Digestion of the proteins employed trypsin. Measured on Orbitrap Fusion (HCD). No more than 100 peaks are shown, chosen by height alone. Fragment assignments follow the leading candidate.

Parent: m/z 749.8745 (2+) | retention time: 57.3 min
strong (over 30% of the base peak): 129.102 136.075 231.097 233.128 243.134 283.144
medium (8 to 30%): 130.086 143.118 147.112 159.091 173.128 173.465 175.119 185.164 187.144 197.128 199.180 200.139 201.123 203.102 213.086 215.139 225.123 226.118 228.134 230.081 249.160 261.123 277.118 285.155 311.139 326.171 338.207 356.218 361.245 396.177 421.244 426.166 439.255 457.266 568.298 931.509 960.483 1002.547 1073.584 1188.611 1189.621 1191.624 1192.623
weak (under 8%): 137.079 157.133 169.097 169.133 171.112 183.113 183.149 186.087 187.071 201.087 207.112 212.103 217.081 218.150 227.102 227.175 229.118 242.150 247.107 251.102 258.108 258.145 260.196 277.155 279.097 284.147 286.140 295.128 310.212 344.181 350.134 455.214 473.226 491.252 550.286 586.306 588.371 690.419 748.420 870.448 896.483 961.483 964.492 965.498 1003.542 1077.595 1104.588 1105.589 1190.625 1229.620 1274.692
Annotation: 147.11 is y1 +K, 260.20 is y2 +L, 361.25 is y3 +T, 588.37 is y5 +NL, 931.51 is y8 +DDI, 1002.55 is y9 +A, 1073.58 is y10 +A, 1188.61 is y11 +D, 311.14 is b2 +FY, 426.17 is b3 +D, 129.10 is y1-H2O, 130.09 is y1-NH3, 283.14 is a2, 258.11 is internal-DAA, 350.13 is internal-YDA, 136.08 is imm(Y), 137.08 is imm(Y)+i, 284.15 is a2+i, 1003.54 is y9+i, 1189.62 is y11+i, 1190.63 is y11+2i, 1191.62 is y11+3i
Best match: FYDAADDINLTLK
How sure: almost certain, 99%
Mods: none
Backbone bonds with an ion: 8 of 12
Observed mass: 1497.734 Da
Order not shown by the fragments: F1-Y2, D6-I8, N9-L10